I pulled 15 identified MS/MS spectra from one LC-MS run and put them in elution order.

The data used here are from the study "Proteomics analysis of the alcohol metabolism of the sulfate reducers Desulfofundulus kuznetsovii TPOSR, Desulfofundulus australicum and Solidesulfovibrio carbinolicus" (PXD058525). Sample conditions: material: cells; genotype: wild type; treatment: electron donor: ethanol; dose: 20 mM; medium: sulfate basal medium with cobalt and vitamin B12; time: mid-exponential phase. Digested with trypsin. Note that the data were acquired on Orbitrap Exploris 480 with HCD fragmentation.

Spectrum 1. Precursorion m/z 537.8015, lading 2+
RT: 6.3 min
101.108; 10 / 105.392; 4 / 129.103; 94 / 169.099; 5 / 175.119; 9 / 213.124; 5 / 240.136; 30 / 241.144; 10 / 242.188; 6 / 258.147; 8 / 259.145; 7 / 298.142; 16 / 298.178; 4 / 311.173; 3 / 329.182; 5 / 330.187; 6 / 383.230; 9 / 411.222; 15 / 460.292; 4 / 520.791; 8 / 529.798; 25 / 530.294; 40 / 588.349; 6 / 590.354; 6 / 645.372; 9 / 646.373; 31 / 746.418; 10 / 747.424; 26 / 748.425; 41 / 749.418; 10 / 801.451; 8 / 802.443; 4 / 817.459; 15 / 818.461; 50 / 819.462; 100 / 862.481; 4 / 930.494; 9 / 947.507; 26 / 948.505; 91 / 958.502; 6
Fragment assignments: {"y1 +R": 175.119, "y4 +ALT": 460.292, "y6 +GA": 588.349, "y7 +G": 645.372, "y8 +T": 746.418, "y9 +A": 817.459, "b2 +KE": 258.147, "b3 +A": 329.182, "y2-17": 259.145, "b2-18": 240.136, "b3-18": 311.173, "a1": 101.108}
Matches:
1. KEATGGAALTR [90%]
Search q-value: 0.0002

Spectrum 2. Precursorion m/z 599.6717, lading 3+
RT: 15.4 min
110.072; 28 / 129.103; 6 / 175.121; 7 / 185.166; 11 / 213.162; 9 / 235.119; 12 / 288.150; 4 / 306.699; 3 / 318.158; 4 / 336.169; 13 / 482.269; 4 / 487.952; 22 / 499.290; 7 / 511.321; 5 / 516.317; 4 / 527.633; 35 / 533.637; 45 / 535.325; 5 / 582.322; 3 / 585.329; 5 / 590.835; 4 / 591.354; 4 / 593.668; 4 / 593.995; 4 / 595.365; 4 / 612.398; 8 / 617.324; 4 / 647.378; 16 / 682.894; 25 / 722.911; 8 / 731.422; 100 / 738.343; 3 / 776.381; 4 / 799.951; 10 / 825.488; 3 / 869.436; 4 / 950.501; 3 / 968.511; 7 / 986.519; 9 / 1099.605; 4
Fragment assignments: {"y1 +R": 175.121, "y5": 612.398, "y5^2+": 306.699, "y10^2+": 511.321, "y13^2+ +GTN": 647.378, "y14^2+ +A": 682.894, "y15^2+ +P": 731.422, "y15^3+": 487.952, "y16^2+ +H": 799.951, "y16^3+": 533.637, "b3 +TPH": 336.169, "b8": 776.381, "y5-17": 595.365, "y15-17^2+": 722.911, "b3-18": 318.158, "prec-18^3+": 593.668, "prec-17^3+": 593.995, "int. PH": 235.119, "immonium H": 110.072}
Matches:
1. TPHPAGTNPAGLAPALRR [90%]
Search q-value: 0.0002

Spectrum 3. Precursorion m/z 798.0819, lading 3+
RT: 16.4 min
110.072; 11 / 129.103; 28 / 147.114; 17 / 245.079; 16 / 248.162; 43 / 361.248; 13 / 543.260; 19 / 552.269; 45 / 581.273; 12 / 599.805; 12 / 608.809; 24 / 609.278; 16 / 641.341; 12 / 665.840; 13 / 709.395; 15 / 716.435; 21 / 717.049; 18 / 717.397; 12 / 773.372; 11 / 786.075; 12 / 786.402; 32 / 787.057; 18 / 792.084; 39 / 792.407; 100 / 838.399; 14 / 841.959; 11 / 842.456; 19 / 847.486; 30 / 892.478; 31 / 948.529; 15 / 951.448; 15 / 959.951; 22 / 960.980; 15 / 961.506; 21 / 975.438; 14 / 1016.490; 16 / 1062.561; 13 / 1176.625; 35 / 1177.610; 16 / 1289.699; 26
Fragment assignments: {"y1 +K": 147.114, "y2 +T": 248.162, "y3 +L": 361.248, "y7": 716.435, "y8 +M": 847.486, "y9 +T": 948.529, "y10 +N": 1062.561, "y11 +N": 1176.625, "y12 +I": 1289.699, "y13^2+ +K": 709.395, "y16^2+ +GAH": 841.959, "y17^2+ +T": 892.478, "b2 +ED": 245.079, "b5 +LNH": 609.278, "b9": 975.438, "b10^2+ +K": 552.269, "b11^2+ +I": 608.809, "b12^2+ +N": 665.840, "b14^2+ +NT": 773.372, "b18^2+": 959.951, "b19^2+ +L": 1016.490, "y1-18": 129.103, "b10-18^2+": 543.260, "b11-18^2+": 599.805, "b18-17^2+": 951.448, "a5": 581.273, "prec-18^3+": 792.084, "prec-17^3+": 792.407, "immonium H": 110.072, "y16^2+ iso1": 842.456}
Matches:
1. EDLNHTGAHKINNTMGQGLLTK [99%]
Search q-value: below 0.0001

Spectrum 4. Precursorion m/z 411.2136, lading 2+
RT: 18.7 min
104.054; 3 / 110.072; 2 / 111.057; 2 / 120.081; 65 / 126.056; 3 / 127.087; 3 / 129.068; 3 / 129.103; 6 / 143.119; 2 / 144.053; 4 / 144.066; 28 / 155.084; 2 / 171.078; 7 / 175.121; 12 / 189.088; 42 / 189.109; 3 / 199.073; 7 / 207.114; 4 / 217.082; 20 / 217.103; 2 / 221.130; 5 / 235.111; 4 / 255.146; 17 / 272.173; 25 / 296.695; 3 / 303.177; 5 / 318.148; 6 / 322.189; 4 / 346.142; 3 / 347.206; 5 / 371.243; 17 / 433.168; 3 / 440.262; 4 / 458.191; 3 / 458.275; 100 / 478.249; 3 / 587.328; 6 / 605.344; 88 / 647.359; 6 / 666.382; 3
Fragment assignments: {"y1 +R": 175.121, "y2 +P": 272.173, "y3 +V": 371.243, "y4 +S": 458.275, "y5 +F": 605.344, "y5^2+": 303.177, "b2 +DT": 217.082, "y2-17": 255.146, "y4-18": 440.262, "y4-17^2+": 221.130, "y5-18": 587.328, "b2-18": 199.073, "b3-18": 346.142, "b4-18": 433.168, "a2": 189.088, "int. FS-28": 207.114, "int. FS": 235.111, "immonium F": 120.081}
Matches:
1. DTFSVPR [99%]
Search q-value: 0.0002

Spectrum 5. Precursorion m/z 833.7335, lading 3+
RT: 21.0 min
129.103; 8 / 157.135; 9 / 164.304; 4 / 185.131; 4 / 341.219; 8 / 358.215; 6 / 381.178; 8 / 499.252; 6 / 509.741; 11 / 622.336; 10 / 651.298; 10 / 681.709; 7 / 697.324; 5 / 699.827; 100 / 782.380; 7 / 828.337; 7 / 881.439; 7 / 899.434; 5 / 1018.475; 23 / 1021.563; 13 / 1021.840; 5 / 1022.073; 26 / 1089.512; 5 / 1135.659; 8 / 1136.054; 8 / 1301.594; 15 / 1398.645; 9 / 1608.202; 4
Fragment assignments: {"y9": 1018.475, "y9^2+": 509.741, "y10 +A": 1089.512, "y12 +PD": 1301.594, "y12^2+": 651.298, "y13 +P": 1398.645, "y13^2+": 699.827, "b2 +AL": 185.131, "b5 +ANE": 499.252, "y1-18": 129.103, "b8-18": 782.380, "b9-18": 881.439, "a2": 157.135, "int. PPDA": 381.178}
Matches:
1. ALANEAETVTTPPDAPSEEETQAK [90%]
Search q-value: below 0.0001

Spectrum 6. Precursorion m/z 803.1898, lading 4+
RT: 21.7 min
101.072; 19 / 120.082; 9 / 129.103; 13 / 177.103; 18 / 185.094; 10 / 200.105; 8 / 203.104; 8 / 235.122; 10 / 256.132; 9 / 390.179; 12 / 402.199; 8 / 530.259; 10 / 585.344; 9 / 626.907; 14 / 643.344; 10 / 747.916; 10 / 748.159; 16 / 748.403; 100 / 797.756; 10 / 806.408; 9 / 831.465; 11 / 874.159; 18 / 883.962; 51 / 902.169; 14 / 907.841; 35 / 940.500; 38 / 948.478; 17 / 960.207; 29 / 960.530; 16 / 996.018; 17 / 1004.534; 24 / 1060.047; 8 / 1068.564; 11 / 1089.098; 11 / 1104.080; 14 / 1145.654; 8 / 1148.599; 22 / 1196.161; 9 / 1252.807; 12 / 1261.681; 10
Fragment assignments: {"y12": 1252.807, "y12^2+": 626.907, "y20^2+": 1089.098, "y21^2+ +I": 1145.654, "y22^2+ +T": 1196.161, "y23^3+ +T": 831.465, "y25^3+ +GA": 874.159, "y26^3+ +T": 907.841, "b4": 390.179, "b25^2+": 1261.681, "y1-18": 129.103, "a2": 177.103, "immonium Q": 101.072, "immonium F": 120.082}
Matches:
1. GFQGVTGATTINETHDAEKPVGLVVIKDGKK [90%]
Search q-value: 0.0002

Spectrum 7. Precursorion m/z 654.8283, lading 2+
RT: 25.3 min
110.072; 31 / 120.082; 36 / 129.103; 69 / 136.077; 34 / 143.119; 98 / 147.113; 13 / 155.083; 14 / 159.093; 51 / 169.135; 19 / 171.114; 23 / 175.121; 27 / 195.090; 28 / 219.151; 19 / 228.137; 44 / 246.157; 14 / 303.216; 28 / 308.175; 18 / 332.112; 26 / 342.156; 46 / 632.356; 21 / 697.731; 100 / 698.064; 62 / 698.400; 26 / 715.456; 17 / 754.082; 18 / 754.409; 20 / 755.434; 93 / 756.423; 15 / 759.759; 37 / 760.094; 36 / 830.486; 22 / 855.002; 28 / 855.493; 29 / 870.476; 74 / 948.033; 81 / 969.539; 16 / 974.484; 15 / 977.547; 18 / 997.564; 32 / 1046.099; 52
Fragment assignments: {"y1 +R": 175.121, "y2 +K": 303.216, "y6": 715.456, "y7 +D": 830.486, "y8 +F": 977.547, "b3 +TDD": 332.112, "immonium F": 120.082}
Matches:
1. TDDFDALIDKR [90%]
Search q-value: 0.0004

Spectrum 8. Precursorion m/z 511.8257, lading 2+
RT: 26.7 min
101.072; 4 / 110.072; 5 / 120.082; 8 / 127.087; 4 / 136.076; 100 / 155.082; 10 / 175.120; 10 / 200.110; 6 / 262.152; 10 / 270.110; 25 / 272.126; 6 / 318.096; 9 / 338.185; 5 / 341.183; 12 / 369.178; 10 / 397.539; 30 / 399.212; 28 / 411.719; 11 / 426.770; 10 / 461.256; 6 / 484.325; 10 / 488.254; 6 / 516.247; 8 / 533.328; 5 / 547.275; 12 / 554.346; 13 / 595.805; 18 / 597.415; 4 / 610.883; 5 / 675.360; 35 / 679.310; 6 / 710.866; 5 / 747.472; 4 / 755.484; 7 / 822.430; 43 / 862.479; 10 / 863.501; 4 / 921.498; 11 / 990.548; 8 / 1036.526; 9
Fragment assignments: {"y1 +R": 175.120, "y4 +PLV": 484.325, "y5 +L": 597.415, "y7 +GT": 755.484, "y8^2+ +P": 426.770}
Matches:
1. LGPGTLPLVR [90%]
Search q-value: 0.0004

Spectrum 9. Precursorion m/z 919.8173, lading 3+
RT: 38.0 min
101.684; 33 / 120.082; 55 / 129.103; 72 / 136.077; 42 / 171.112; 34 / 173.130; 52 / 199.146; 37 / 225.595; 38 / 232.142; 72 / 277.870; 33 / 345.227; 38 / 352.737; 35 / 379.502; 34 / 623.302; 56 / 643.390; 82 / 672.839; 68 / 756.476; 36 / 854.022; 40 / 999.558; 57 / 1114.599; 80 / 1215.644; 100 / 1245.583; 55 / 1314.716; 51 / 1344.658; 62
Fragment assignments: {"y2 +GR": 232.142, "y3 +I": 345.227, "y6 +NLA": 643.390, "y7 +L": 756.476, "y9 +DQ": 999.558, "y10 +D": 1114.599, "y11 +T": 1215.644, "y12 +V": 1314.716, "b11": 1245.583, "b11^2+": 623.302, "b12 +V": 1344.658, "b12^2+": 672.839, "a2": 173.130, "int. VV": 199.146}
Matches:
1. ISVDEDEKSLEVVVTDDQLNLAIGR [90%]
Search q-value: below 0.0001

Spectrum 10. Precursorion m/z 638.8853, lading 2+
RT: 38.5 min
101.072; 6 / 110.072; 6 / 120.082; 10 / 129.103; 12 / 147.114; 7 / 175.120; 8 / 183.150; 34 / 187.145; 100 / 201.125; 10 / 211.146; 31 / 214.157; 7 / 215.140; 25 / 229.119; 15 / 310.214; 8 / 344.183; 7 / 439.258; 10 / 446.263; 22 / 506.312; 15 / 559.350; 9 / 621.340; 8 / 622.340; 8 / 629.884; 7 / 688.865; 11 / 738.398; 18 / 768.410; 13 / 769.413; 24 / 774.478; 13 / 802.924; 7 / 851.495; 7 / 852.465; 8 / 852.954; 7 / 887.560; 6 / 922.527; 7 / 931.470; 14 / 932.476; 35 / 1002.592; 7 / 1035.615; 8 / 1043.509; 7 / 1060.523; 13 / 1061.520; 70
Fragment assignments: {"y1 +K": 147.114, "y6": 738.398, "y7 +L": 851.495, "y8 +A": 922.527, "y9 +L": 1035.615, "y1-18": 129.103, "a1": 101.072, "a2": 214.157, "prec-18^2+": 629.884, "immonium F": 120.082}
Matches:
1. QLLALTLTEFK [90%]
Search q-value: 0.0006
Likely also present: TIEYFDAFLR, charge 2, m/z 637.83; its peaks: y1 175.120, b2 215.140, b3 344.183, y4 506.312, y5 621.340, y6 768.410, y7 931.470, y8 1060.523

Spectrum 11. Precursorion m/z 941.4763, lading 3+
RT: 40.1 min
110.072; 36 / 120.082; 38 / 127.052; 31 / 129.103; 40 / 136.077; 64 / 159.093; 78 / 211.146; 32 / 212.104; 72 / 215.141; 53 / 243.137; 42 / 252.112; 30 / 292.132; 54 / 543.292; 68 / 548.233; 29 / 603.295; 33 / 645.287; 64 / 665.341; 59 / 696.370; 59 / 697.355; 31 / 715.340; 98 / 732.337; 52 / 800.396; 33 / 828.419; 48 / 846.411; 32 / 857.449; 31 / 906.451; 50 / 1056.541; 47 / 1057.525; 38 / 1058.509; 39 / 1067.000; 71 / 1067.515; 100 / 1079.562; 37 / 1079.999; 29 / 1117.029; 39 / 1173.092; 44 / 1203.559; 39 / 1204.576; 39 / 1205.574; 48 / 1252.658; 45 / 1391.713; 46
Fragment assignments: {"y5": 543.292, "y7 +GD": 715.340, "y8 +I": 828.419, "y10 +DL": 1056.541, "y12 +PV": 1252.658, "y20^2+": 1079.562, "b5": 665.341, "immonium F": 120.082, "immonium Y": 136.077}
Matches:
1. M[Oxidation]KEFLPPYASLYNPVDLIGDAPAER [90%]
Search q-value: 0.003

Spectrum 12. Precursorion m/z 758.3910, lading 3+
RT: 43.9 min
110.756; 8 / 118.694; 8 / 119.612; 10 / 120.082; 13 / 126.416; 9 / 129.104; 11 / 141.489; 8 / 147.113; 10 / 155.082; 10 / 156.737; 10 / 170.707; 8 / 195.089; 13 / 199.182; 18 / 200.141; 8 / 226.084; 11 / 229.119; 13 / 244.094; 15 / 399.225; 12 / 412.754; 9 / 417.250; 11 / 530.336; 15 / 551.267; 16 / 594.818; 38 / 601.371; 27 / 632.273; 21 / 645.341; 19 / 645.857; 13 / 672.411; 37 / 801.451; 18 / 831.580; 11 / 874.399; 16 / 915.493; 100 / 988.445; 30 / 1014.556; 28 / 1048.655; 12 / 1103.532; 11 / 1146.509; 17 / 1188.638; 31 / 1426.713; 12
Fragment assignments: {"y1 +K": 147.113, "y4 +QAA": 417.250, "y5 +L": 530.336, "y6 +A": 601.371, "y7 +A": 672.411, "y8 +E": 801.451, "y9 +N": 915.493, "y10 +V": 1014.556, "b12": 1146.509, "y1-18": 129.104, "y2-18": 200.141, "int. PG": 155.082, "int. EN-18": 226.084, "int. DL": 229.119, "int. EN": 244.094, "immonium F": 120.082}
Matches:
1. GTPGFSGADLENLVNEAALQAAK [90%]
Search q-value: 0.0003

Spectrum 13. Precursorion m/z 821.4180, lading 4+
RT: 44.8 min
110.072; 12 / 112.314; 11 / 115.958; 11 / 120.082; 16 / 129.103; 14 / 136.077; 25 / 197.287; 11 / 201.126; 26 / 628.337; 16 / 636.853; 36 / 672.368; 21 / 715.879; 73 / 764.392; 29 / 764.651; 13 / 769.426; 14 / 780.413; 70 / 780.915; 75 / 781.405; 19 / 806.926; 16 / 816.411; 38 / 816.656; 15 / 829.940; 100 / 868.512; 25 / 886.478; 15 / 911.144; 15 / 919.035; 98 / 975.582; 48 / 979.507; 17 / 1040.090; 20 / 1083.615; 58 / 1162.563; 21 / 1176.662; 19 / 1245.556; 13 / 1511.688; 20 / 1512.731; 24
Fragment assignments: {"y10^2+": 636.853, "y11^2+ +A": 672.368, "y12^2+ +S": 715.879, "y13^2+ +E": 780.413, "y14^2+ +V": 829.940, "y15^2+ +I": 886.478, "y17^2+ +GE": 979.507, "y26^4+": 764.392, "b7": 769.426, "b10 +FMD": 1162.563, "b13 +YGE": 1511.688, "y10-17^2+": 628.337, "a2": 201.126, "immonium F": 120.082, "immonium Y": 136.077, "y13^2+ iso1": 780.915}
Matches:
1. EVADRVVFMDYGEIVESAPPLEFFRNPR [90%]
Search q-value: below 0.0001

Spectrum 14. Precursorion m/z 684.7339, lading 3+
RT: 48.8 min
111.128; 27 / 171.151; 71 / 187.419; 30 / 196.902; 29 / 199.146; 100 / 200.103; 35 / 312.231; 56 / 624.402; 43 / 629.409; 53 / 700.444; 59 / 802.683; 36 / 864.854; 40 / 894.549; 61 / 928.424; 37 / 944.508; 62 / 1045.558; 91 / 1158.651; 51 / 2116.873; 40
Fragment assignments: {"y6": 629.409, "y7 +A": 700.444, "y9 +DE": 944.508, "y10 +T": 1045.558, "y11 +L": 1158.651, "b2 +VV": 199.146, "b3 +I": 312.231, "b6 +LAQ": 624.402, "b9 +AQA": 894.549, "a2": 171.151, "int. AQ": 200.103}
Matches:
1. VVILAQAQALTDEAANALLK [90%]
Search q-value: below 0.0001

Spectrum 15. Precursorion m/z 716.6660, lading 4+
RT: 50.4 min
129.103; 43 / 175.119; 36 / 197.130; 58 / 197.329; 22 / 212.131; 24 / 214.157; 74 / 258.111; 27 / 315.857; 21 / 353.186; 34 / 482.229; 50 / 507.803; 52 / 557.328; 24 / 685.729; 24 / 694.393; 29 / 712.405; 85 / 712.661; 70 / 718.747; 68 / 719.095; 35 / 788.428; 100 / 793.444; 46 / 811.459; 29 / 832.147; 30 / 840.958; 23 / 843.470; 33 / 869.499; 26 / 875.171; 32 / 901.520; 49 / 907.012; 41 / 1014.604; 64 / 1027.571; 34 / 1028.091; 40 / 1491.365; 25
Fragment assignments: {"y1 +R": 175.119, "y6": 788.428, "y7 +L": 901.520, "y8 +L": 1014.604, "y8^2+": 507.803, "y9^2+ +V": 557.328, "y15^2+": 907.012, "y17^2+ +LQ": 1027.571, "b3-18": 353.186, "b4-17": 482.229, "b7-17": 793.444, "a2": 214.157, "prec-17^4+": 712.405, "int. EQ": 258.111, "prec-17^4+ iso1": 712.661}
Matches:
1. QIEQLVVLQKVDDEIVLLQDELKR [90%]
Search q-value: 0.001